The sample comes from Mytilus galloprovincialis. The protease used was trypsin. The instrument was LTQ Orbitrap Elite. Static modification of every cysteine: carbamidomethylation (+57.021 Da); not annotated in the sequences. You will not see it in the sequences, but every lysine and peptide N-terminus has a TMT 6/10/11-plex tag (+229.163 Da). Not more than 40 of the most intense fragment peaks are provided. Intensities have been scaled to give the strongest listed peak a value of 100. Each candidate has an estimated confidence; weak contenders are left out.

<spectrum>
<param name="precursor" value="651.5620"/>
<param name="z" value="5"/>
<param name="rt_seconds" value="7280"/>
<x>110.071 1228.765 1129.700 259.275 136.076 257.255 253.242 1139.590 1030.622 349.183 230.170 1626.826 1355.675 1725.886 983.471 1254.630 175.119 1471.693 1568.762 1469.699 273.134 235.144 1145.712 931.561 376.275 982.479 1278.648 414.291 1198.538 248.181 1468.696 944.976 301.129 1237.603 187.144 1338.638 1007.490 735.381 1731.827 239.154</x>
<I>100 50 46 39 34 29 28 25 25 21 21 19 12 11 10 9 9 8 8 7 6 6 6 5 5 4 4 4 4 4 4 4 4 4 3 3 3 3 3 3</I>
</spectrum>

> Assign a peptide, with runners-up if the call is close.
KDQTVVVHYVGTLTN[Deamidated]GNKFDSSR (probable)

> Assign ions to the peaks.
* 175.119 = y1 +R
* 349.183 = y3 +SS
* 1139.590 = y8
* 1254.630 = y9 +N[Deamidated]
* 1355.675 = y10 +T
* 1626.826 = y13 +GTL
* 1725.886 = y14 +V
* 944.976 = y15++ +Y
* 931.561 = b4
* 1030.622 = b5 +V
* 1129.700 = b6 +V
* 1228.765 = b7 +V
* 1237.603 = y9-NH3
* 1338.638 = y10-NH3
* 273.134 = int HY-CO
* 301.129 = int HY
* 110.071 = immonium H
* 136.076 = immonium Y
* 230.170 = intact tag

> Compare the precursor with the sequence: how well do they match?
The mass error is +0.8 ppm, as the calculated m/z is 651.5615.

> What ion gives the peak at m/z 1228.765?
You are looking at b7 at m/z 1228.765, which corresponds to the first 7 residues (KDQTVVV), charge 1+.

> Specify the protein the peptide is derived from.
peptidylprolyl isomerase (MGAL_10B058878, A0A8B6FDL4), residues 19 to 41.